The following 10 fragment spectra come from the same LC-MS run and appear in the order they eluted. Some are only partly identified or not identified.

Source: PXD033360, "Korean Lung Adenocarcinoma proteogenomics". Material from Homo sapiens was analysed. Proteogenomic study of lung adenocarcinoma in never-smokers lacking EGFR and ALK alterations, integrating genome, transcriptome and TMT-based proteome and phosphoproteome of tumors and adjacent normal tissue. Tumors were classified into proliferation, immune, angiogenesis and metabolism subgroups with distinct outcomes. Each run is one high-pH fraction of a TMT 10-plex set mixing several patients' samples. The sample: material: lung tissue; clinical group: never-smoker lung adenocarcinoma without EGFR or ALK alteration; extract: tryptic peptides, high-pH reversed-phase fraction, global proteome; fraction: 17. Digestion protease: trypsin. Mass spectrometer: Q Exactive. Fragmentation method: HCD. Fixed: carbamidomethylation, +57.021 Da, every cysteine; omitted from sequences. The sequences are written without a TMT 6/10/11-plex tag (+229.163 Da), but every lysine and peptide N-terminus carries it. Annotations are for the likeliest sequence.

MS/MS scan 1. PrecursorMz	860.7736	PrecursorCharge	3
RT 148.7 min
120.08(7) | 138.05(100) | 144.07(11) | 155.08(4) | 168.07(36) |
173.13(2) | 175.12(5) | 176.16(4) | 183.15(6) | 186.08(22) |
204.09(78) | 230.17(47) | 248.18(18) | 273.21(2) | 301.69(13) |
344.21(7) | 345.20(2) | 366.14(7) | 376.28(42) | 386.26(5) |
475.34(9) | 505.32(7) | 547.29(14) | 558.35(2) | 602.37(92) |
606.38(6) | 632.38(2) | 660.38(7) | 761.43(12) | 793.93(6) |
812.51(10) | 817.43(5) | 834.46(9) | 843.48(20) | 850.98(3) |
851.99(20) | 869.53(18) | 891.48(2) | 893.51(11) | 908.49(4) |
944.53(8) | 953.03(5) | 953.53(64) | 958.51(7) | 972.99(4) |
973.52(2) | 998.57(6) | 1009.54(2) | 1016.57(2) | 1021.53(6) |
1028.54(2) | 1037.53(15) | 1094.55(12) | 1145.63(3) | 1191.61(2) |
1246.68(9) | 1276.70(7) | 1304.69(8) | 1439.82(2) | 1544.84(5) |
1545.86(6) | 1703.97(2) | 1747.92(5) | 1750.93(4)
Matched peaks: [(120.08, "F immonium"), (138.05, "HexNAc fragment oxonium"), (144.07, "HexNAc fragment oxonium"), (155.08, "internal GP"), (168.07, "HexNAc-2H2O oxonium"), (186.08, "HexNAc-H2O oxonium"), (204.09, "HexNAc oxonium"), (230.17, "whole tag"), (301.69, "y3++"), (344.21, "b1"), (366.14, "HexHexNAc oxonium"), (376.28, "y1"), (505.32, "y2"), (558.35, "b3"), (602.37, "y3"), (812.51, "y5"), (817.43, "b5-NH3"), (834.46, "b5"), (851.99, "Y0++"), (869.53, "y6"), (891.48, "b6"), (953.53, "Y1++"), (998.57, "y7"), (1145.63, "y8"), (1246.68, "y9")]
Ranking:
  NLTFEGPLPEK with an N-glycan of about 876 Da, composition not settled, taking the precursor as the M+1 isotope peak, 0.90

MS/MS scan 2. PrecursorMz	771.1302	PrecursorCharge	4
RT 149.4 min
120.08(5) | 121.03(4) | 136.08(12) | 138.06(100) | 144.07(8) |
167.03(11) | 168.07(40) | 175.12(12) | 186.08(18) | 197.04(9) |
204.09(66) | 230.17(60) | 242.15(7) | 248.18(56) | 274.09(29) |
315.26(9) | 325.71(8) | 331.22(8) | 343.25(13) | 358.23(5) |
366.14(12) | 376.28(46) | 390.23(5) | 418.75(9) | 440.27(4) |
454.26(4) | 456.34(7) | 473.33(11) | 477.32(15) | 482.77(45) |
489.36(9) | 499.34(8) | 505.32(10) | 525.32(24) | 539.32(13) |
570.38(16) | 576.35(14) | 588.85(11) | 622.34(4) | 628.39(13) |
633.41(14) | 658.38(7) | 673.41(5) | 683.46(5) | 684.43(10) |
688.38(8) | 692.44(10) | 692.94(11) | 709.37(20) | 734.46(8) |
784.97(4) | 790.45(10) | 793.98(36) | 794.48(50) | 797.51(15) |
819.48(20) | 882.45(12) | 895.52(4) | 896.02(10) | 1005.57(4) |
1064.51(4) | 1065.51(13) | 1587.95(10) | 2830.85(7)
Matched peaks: [(138.06, "HexNAc fragment oxonium"), (144.07, "HexNAc fragment oxonium"), (168.07, "HexNAc-2H2O oxonium"), (186.08, "HexNAc-H2O oxonium"), (204.09, "HexNAc oxonium"), (230.17, "whole tag"), (315.26, "a1"), (343.25, "b1"), (366.14, "HexHexNAc oxonium"), (376.28, "y1"), (456.34, "b2"), (570.38, "b3"), (683.46, "b4"), (692.44, "Y0++"), (692.94, "Y0++ isotope"), (793.98, "Y1++"), (794.48, "Y1++ isotope"), (797.51, "b5"), (895.52, "Y2++")]
Ranking:
  LLNINPNK, glycosylated (about 1696 Da of glycan, composition uncertain), taking the precursor as the M+2 isotope peak, 0.90

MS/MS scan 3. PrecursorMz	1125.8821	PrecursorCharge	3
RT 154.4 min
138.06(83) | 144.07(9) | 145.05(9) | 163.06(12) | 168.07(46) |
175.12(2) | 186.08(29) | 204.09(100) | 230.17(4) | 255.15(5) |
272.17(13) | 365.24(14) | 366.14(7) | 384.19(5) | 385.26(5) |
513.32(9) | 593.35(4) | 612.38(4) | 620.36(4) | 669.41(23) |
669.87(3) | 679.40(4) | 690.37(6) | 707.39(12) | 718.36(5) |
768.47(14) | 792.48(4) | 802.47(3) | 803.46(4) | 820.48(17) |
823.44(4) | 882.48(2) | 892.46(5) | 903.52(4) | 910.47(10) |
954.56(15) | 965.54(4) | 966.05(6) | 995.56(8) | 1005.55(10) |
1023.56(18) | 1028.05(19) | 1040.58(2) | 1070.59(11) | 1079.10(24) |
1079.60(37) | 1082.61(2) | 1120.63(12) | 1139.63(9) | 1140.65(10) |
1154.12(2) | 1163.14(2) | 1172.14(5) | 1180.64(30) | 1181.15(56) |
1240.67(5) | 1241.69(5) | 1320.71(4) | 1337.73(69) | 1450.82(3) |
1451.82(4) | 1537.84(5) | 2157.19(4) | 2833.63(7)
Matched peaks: [(138.06, "HexNAc fragment oxonium"), (144.07, "HexNAc fragment oxonium"), (168.07, "HexNAc-2H2O oxonium"), (175.12, "y1"), (186.08, "HexNAc-H2O oxonium"), (204.09, "HexNAc oxonium"), (230.17, "whole tag"), (255.15, "y2-NH3"), (272.17, "y2"), (366.14, "HexHexNAc oxonium"), (384.19, "internal PTGQ"), (385.26, "y3"), (513.32, "y4"), (612.38, "y5"), (620.36, "b3"), (669.41, "y6"), (679.40, "a4"), (690.37, "b4-NH3"), (707.39, "b4"), (768.47, "y7"), (792.48, "a5"), (802.47, "b5-H2O"), (803.46, "b5-NH3"), (820.48, "b5"), (954.56, "y8"), (1079.10, "Y0++"), (1079.60, "Y0++ isotope"), (1082.61, "y9"), (1139.63, "y10"), (1140.65, "y10 isotope"), (1180.64, "Y1++"), (1181.15, "Y1++ isotope"), (1240.67, "y11"), (1241.69, "y11 isotope"), (1320.71, "y12-NH3"), (1337.73, "y12"), (1450.82, "y13"), (1451.82, "y13 isotope"), (1537.84, "y14"), (2157.19, "Y0")]
Ranking:
  LN(HexNAc2Hex5)YSLPTGQWVGVQLPR via the M+2 peak, 0.90
Modifications: an N-glycan of composition HexNAc2Hex5 on N2; Bond coverage: 14 of 16; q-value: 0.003; Taxon: Homo sapiens

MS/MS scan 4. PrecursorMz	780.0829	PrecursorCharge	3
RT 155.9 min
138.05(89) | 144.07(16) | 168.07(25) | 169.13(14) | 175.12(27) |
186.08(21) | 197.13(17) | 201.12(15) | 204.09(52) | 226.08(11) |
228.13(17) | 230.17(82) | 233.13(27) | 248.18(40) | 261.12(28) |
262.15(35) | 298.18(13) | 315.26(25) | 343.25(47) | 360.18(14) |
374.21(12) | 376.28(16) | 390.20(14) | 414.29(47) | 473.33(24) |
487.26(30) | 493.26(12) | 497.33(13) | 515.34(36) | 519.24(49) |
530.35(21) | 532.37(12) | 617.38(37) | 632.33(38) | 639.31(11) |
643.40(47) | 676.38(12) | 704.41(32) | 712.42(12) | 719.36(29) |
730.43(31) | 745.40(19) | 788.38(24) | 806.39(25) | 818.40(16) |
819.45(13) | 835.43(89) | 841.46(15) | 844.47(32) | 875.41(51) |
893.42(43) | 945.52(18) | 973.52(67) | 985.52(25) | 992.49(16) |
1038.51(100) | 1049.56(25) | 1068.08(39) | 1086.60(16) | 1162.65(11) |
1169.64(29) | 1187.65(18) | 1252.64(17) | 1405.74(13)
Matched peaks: [(138.05, "HexNAc fragment oxonium"), (144.07, "HexNAc fragment oxonium"), (168.07, "HexNAc-2H2O oxonium"), (169.13, "internal PV-CO"), (175.12, "y1"), (186.08, "HexNAc-H2O oxonium"), (197.13, "internal PV"), (201.12, "internal VT"), (204.09, "HexNAc oxonium"), (230.17, "whole tag"), (261.12, "y4-NH3++"), (262.15, "y2"), (298.18, "internal PVT"), (315.26, "a1"), (343.25, "b1"), (414.29, "b2"), (497.33, "b3-H2O"), (515.34, "b3"), (639.31, "y5"), (643.40, "b4"), (712.42, "b5-H2O"), (730.43, "b5"), (818.40, "y7-NH3"), (835.43, "y7"), (844.47, "b6"), (945.52, "a7"), (973.52, "b7"), (1049.56, "y9"), (1068.08, "Y0++"), (1086.60, "b8"), (1162.65, "y10"), (1169.64, "b9-H2O"), (1187.65, "b9"), (1405.74, "y12")]
Ranking:
  LATQSNEITIPVTFESR + O-linked sugar of composition HexNAc1 (+203.079 Da) (site open), 0.90

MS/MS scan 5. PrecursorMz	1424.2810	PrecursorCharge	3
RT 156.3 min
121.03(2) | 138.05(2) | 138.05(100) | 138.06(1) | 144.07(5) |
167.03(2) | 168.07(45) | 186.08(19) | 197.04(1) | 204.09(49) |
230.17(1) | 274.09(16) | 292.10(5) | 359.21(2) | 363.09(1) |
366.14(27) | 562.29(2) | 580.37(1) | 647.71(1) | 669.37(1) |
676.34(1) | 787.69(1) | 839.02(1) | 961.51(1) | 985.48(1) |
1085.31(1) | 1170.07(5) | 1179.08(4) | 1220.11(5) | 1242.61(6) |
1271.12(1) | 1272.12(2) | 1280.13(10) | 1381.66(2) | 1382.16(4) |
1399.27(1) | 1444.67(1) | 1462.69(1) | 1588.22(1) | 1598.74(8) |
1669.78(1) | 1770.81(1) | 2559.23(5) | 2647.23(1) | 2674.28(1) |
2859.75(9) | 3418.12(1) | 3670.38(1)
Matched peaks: [(138.05, "HexNAc fragment oxonium"), (144.07, "HexNAc fragment oxonium"), (168.07, "HexNAc-2H2O oxonium"), (186.08, "HexNAc-H2O oxonium"), (204.09, "HexNAc oxonium"), (230.17, "whole tag"), (274.09, "NeuAc-H2O oxonium"), (292.10, "NeuAc oxonium"), (359.21, "b1"), (366.14, "HexHexNAc oxonium"), (562.29, "y5"), (669.37, "b4-H2O"), (985.48, "y8"), (1242.61, "y11"), (1280.13, "Y1++"), (1381.66, "Y2++"), (1382.16, "Y2++ isotope"), (1444.67, "y13"), (1462.69, "Y3++"), (1598.74, "y15"), (1669.78, "y16"), (1770.81, "y17"), (2559.23, "Y1")]
Ranking:
  EN(HexNAc4Hex5NeuAc1)LTAPGSDSAVFFEQGTTR via the M+1 peak, 0.90
Modifications: an N-glycan of composition HexNAc4Hex5NeuAc1 on N2; Bond coverage: 8 of 19; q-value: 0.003; Taxon: Homo sapiens

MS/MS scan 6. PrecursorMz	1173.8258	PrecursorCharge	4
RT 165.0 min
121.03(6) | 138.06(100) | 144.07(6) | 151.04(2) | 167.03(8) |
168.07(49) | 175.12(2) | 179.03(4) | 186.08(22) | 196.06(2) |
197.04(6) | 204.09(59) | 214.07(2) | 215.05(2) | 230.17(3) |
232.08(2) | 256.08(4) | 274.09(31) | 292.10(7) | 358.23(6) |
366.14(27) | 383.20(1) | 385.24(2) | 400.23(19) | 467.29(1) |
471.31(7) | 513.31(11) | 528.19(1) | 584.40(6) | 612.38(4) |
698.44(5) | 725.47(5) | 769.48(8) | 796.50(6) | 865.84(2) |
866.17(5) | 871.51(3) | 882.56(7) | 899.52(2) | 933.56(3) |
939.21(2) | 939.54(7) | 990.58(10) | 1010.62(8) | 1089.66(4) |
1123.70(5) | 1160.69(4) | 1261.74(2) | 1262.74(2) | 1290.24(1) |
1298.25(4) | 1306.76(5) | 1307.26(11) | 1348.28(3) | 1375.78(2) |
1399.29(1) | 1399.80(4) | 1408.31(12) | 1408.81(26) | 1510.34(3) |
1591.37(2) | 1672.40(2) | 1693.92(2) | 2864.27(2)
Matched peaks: -
Ranking: no confident match

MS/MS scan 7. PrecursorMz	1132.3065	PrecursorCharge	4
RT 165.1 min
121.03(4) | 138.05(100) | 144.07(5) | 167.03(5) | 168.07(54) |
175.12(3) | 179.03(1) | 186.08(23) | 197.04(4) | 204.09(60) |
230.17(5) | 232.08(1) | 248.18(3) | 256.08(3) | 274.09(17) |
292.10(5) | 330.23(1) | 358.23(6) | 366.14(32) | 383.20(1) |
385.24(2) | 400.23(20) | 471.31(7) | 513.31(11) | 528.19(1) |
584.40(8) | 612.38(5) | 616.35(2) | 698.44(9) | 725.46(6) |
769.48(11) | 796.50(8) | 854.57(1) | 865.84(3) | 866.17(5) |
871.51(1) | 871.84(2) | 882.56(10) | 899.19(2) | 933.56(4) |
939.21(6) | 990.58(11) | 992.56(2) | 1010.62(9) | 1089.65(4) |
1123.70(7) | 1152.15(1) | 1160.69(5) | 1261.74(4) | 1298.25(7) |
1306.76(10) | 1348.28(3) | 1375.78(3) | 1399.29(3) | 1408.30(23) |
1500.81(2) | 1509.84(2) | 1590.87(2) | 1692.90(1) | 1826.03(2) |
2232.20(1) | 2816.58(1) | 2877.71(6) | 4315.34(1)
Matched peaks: [(138.05, "HexNAc fragment oxonium"), (144.07, "HexNAc fragment oxonium"), (168.07, "HexNAc-2H2O oxonium"), (175.12, "y1"), (186.08, "HexNAc-H2O oxonium"), (204.09, "HexNAc oxonium"), (230.17, "whole tag"), (274.09, "NeuAc-H2O oxonium"), (292.10, "NeuAc oxonium"), (330.23, "a1"), (358.23, "b1"), (366.14, "HexHexNAc oxonium"), (383.20, "y4-NH3"), (400.23, "y4"), (471.31, "b2"), (513.31, "y5"), (528.19, "Hex2HexNAc oxonium"), (584.40, "b3"), (612.38, "y6"), (698.44, "b4"), (725.46, "y7"), (769.48, "b5"), (796.50, "y8"), (854.57, "a6"), (871.51, "Y0+++"), (871.84, "Y0+++ isotope"), (882.56, "b6"), (933.56, "y9"), (939.21, "Y1+++"), (990.58, "y10"), (992.56, "b17-NH3++"), (1010.62, "b7"), (1089.65, "y11"), (1123.70, "b8"), (1160.69, "y12"), (1261.74, "y13"), (1306.76, "Y0++"), (1375.78, "y14"), (1408.30, "Y1++"), (1509.84, "Y2++"), (1590.87, "Y3++"), (1826.03, "y18-H2O")]
Ranking:
  QLINALQIN(HexNAc4Hex5NeuAc1)NTAVGHALVLPAGR, 0.90
Modifications: an N-glycan of composition HexNAc4Hex5NeuAc1 on N9; Bond coverage: 20 of 22; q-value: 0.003; Taxon: Homo sapiens

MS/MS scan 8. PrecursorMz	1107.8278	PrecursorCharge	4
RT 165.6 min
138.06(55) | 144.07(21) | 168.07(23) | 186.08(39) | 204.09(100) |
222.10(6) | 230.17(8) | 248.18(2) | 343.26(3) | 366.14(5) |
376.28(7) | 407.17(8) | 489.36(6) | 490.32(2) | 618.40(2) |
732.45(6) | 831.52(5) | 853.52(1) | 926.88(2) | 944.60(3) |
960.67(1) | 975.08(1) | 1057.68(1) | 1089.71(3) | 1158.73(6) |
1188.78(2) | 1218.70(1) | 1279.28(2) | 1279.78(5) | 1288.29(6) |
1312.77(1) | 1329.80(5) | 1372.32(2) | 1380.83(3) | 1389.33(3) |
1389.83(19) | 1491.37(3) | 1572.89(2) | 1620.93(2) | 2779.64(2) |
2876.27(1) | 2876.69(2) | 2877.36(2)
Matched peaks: [(138.06, "HexNAc fragment oxonium"), (144.07, "HexNAc fragment oxonium"), (168.07, "HexNAc-2H2O oxonium"), (186.08, "HexNAc-H2O oxonium"), (204.09, "HexNAc oxonium"), (230.17, "whole tag"), (343.26, "b1"), (366.14, "HexHexNAc oxonium"), (376.28, "y1"), (489.36, "y2"), (490.32, "b2"), (618.40, "y3"), (732.45, "y4"), (831.52, "y5"), (926.88, "Y1+++"), (944.60, "y6"), (960.67, "b4"), (1057.68, "y7"), (1089.71, "b5"), (1158.73, "y8"), (1188.78, "b6"), (1288.29, "Y0++"), (1389.83, "Y1++"), (1491.37, "Y2++")]
Ranking:
  IFLKEVNDTLLVNELK carrying about 1851 Da of N-glycan of unsettled composition, taking the precursor as the M+2 isotope peak, 0.90

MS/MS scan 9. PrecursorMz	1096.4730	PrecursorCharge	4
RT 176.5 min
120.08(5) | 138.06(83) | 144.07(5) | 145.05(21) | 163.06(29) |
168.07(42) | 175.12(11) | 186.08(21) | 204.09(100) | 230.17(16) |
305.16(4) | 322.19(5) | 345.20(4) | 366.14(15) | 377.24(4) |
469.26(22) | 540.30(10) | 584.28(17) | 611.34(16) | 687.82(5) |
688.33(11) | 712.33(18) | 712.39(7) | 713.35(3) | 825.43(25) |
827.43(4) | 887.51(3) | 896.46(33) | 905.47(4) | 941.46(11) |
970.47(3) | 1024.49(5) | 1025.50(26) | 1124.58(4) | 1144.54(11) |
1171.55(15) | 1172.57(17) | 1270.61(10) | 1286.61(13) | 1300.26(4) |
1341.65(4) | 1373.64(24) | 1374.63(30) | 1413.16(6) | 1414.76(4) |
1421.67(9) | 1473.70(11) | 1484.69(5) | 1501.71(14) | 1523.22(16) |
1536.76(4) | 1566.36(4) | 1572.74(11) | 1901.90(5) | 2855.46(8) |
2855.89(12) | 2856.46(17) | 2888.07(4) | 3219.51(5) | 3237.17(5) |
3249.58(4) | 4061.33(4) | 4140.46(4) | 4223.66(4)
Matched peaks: [(120.08, "F immonium"), (138.06, "HexNAc fragment oxonium"), (144.07, "HexNAc fragment oxonium"), (168.07, "HexNAc-2H2O oxonium"), (175.12, "y1"), (186.08, "HexNAc-H2O oxonium"), (204.09, "HexNAc oxonium"), (230.17, "whole tag"), (305.16, "y2-NH3"), (322.19, "y2"), (366.14, "HexHexNAc oxonium"), (377.24, "b1"), (469.26, "y3"), (540.30, "b2"), (584.28, "y4"), (611.34, "b3"), (712.39, "b4"), (825.43, "y6"), (896.46, "y7"), (941.46, "b6"), (1024.49, "b7-H2O"), (1025.50, "y8"), (1171.55, "b8"), (1172.57, "y9"), (1270.61, "b9"), (1286.61, "y10"), (1341.65, "b10"), (1373.64, "y11"), (1374.63, "y11 isotope"), (1421.67, "Y0++"), (1484.69, "y12-NH3"), (1501.71, "y12"), (1523.22, "Y1++"), (1572.74, "y13"), (1901.90, "y16")]
Ranking:
  FYATN(HexNAc2Hex7)DTEVAQSNFEALQDFFR, 0.90
Modifications: an N-glycan of composition HexNAc2Hex7 on N5; Bond coverage: 18 of 21; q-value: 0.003; Taxon: Homo sapiens

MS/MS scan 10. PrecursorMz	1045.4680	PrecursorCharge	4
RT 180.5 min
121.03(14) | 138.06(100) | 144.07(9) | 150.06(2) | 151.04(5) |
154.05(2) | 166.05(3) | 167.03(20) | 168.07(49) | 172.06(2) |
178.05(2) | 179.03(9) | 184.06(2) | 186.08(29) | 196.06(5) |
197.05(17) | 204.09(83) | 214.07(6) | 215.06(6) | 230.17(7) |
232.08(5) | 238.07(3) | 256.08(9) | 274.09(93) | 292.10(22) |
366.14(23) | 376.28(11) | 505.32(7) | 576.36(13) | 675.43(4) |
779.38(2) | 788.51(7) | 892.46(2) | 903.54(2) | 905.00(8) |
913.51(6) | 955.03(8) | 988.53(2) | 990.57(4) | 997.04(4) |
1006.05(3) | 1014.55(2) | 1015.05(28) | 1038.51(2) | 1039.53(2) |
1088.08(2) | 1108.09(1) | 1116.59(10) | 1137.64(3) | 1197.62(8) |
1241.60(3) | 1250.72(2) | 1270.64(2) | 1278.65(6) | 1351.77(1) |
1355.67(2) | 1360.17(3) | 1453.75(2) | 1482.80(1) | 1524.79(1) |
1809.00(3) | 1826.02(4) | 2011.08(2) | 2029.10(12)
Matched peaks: [(138.06, "HexNAc fragment oxonium"), (144.07, "HexNAc fragment oxonium"), (168.07, "HexNAc-2H2O oxonium"), (186.08, "HexNAc-H2O oxonium"), (204.09, "HexNAc oxonium"), (230.17, "whole tag"), (274.09, "NeuAc-H2O oxonium"), (292.10, "NeuAc oxonium"), (366.14, "HexHexNAc oxonium"), (376.28, "y1"), (505.32, "y2"), (576.36, "y3"), (675.43, "y4"), (788.51, "y5"), (903.54, "y6"), (913.51, "Y0++"), (990.57, "y7"), (1015.05, "Y1++"), (1038.51, "b7"), (1088.08, "Y1+Fuc++"), (1116.59, "Y2++"), (1137.64, "y8"), (1197.62, "Y3++"), (1250.72, "y9"), (1278.65, "Y4++"), (1351.77, "y10"), (1482.80, "y11"), (1826.02, "Y0"), (2029.10, "Y1")]
Ranking:
  N(HexNAc4Hex5Fuc1NeuAc2)MTLFSDLVAEK via the M+2 peak, 0.90
Modifications: an N-glycan of composition HexNAc4Hex5Fuc1NeuAc2 on N1; Bond coverage: 11 of 11; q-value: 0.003; Taxon: Homo sapiens